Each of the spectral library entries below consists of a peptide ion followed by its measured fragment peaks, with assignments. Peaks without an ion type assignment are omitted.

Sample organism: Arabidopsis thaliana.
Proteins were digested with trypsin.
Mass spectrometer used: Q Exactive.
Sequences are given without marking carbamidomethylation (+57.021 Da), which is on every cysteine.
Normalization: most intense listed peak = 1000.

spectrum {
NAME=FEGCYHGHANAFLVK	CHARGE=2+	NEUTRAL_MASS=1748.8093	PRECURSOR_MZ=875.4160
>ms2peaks
  120.081[262] immonium F
  129.103[400] y1-H2O
  130.087[278] y1-NH3
  136.076[150] immonium Y
  147.113[412] y1
  246.182[426] y2
  277.118[165] b2
  334.141[85] b3
  359.268[88] y3
  587.232[329] b10++
  622.752[1000] b11++
  696.287[482] b12++
  737.358[147] y13++
  752.824[333] b13++
  762.457[111] y7
  794.293[118] b6
  956.532[256] y9
  1093.583[117] y10
  1391.549[127] b12
  1504.649[106] b13
}
How sure: secure, 99%

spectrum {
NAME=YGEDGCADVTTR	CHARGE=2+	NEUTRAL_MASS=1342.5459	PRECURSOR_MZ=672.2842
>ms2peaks
  133.044[32] immonium C(cam)
  136.077[1000] immonium Y
  159.078[55] int GE-CO
  175.120[126] y1
  187.072[109] int GE
  193.098[162] a2
  221.093[443] b2
  227.068[54] int ED-H2O
  245.079[35] int ED
  276.168[79] y2
  284.090[33] int GED-H2O
  302.099[112] int GED
  322.142[32] a3
  350.136[126] b3
  377.216[271] y3
  404.127[33] int DGCA
  465.164[90] b4
  476.285[390] y4
  591.313[332] y5
  662.351[513] y6
  822.382[275] y7
  879.405[712] y8
  976.425[36] y9-H2O
  994.432[571] y9
  1105.464[48] y10-H2O
  1123.476[139] y10
  1162.487[51] y11-H2O
  1180.496[386] y11
}
How sure: secure, 99%